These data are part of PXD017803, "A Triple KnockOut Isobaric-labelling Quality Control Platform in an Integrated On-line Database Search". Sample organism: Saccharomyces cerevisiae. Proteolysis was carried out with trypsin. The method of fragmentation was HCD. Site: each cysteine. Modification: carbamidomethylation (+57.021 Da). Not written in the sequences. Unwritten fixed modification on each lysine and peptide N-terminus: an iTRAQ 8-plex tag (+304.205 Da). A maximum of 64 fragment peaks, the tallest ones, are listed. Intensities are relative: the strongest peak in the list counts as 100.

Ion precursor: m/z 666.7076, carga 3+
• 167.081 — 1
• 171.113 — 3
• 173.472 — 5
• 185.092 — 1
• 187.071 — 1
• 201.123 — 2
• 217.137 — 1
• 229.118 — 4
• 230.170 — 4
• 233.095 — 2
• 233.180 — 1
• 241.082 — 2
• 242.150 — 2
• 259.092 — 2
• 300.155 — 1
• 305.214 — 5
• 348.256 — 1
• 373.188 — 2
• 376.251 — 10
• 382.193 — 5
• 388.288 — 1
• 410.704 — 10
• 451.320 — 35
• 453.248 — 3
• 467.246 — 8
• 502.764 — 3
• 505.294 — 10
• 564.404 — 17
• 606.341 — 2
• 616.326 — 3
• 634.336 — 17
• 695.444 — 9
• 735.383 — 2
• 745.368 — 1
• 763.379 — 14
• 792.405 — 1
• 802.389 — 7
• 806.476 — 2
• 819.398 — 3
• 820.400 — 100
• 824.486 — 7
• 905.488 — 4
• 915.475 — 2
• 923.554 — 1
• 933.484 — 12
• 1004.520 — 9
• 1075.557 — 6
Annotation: b5 (820.400); y1 (451.320); y2 (564.404); b3 (634.336); b4 (763.379); b6 (933.484); b2 (505.294); b1 (376.251); b7 (1004.520); y3 (695.444); b5-H2O (802.389); y4 (824.486); b8 (1075.557); intact tag (305.214); int(VE) (229.118); a6 (905.488); b3-H2O (616.326); int(GI) (171.113); int(VE-CO) (201.123); y4-H2O (806.476); a3 (606.341); int(GIA) (242.150); int(EE-H2O) (241.082); a4 (735.383); int(EE) (259.092); b6-H2O (915.475); int(EG) (187.071); a1 (348.256); a5 (792.405); y5 (923.554); int(EGI) (300.155); b4-H2O (745.368)
Ranking:
1) AEEEGIAAVEMLK [99%]
Calculated mass: 1997.0965 Da
Precursor mass error: +2.3 ppm
Bonds covered: 12 of 12
From protein: Dihydrolipoyl dehydrogenase, mitochondrial (LPD1, P09624)
Observed mass: 1997.101 Da